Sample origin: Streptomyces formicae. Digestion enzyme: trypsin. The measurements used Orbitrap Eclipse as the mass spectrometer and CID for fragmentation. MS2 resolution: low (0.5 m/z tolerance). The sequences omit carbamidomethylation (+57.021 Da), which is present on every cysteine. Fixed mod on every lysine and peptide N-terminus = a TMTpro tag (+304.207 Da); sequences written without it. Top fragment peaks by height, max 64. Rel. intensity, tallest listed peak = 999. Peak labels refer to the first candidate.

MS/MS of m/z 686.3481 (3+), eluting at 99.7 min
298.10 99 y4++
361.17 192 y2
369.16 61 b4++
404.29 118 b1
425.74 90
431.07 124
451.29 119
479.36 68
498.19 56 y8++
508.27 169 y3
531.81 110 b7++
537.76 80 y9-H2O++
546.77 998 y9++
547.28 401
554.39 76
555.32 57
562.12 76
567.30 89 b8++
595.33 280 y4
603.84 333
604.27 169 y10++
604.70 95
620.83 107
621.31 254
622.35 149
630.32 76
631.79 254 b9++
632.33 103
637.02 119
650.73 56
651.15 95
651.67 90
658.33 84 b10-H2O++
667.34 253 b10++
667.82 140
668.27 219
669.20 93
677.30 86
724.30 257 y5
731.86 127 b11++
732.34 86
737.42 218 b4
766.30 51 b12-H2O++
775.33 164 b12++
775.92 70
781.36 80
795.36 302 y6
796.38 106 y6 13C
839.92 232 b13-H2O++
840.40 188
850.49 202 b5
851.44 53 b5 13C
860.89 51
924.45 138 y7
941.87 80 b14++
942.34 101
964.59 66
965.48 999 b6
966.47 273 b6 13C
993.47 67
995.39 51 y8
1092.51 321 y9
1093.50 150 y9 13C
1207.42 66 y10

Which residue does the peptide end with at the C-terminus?
It is arginine (R).

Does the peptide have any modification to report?
No modification to report.

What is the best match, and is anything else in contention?
VFADLDPAEAESFWR, high, 99%

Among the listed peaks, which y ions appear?
y2, y3, y4, y5, y6, y7, y8, y9 and y10.

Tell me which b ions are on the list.
b1, b4, b5, b6, b7, b8, b9, b10, b11, b12 and b14.